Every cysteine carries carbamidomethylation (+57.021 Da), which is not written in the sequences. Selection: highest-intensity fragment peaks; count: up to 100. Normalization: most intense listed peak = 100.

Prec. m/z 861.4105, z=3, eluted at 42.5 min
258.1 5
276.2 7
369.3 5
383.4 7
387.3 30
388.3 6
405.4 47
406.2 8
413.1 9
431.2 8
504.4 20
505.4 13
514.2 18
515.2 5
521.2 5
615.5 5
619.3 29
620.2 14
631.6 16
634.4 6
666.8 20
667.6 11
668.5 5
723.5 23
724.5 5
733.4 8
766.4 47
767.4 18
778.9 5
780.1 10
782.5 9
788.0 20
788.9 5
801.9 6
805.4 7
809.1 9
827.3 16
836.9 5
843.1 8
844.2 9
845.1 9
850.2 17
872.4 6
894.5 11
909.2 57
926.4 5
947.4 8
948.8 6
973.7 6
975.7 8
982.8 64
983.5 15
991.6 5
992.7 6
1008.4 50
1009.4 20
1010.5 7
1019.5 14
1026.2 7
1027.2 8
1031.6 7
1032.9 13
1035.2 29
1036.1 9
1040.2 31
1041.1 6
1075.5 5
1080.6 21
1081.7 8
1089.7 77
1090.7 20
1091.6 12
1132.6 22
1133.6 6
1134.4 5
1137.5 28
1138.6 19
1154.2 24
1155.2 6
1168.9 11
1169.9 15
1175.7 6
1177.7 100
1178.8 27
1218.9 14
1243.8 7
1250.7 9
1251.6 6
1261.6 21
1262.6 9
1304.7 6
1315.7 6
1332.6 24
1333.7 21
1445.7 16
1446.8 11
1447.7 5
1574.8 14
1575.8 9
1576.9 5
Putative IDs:
- DLN[Deamidated]GLTADAFIEALENQFDVEEK, 0.95
Modifications: deamidation on N3; Theoretical neutral mass: 2581.2072 Da; Bonds covered: 17 of 22; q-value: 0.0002; Neutral mass: 2581.210 Da; Stretches of unproven order: D1-L2, N3-L5, A7-A9
Marked peaks: y21^2 (1177.7) | b20^2 (1089.7) | b18^2 (982.8) | b17^2 (909.2) | y8 (1008.4) | y3 (405.4) | y6 (766.4) | b19^2 (1040.2) | y3-H2O (387.3) | y18^2 (1035.2) | y5 (619.3) | y9 (1137.5) | b13 (1332.6) | b21^2 (1154.2) | b14^2 (723.5) | b11 (1132.6) | b13+i (1333.7) | b20-H2O^2 (1080.6) | b12 (1261.6) | b15^2 (788.0) | y4 (504.4) | y8+i (1009.4) | b13^2 (666.8) | y9+i (1138.6) | y6+i (767.4) | b5 (514.2) | b14 (1445.7) | b12^2 (631.6) | b22^2 (1218.9) | b15 (1574.8) | y5+i (620.2) | b10 (1019.5) | y7 (894.5) | b14+i (1446.8) | y10 (1250.7) | b16^2 (845.1) | b12+i (1262.6) | b15+i (1575.8) | y13^2 (782.5) | y3+i (406.2) | y2 (276.2) | b9 (872.4) | y10+i (1251.6) | b11+i (1133.6) | b18-H2O^2 (973.7) | b6 (615.5) | b15-H2O^2 (778.9) | b5+i (515.2)

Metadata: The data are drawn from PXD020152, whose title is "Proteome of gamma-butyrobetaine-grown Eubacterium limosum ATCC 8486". The sample under study is from Eubacterium limosum. Conditions of this sample: strain: ATCC 8486; genome: CP019962.1; material: cells; treatment: gamma-butyrobetaine as growth substrate; dose: 50 mM; medium: defined anaerobic low salt medium. The proteins underwent trypsin digestion. Run on Orbitrap Fusion. Expect fragment mass errors of up to 0.5 m/z.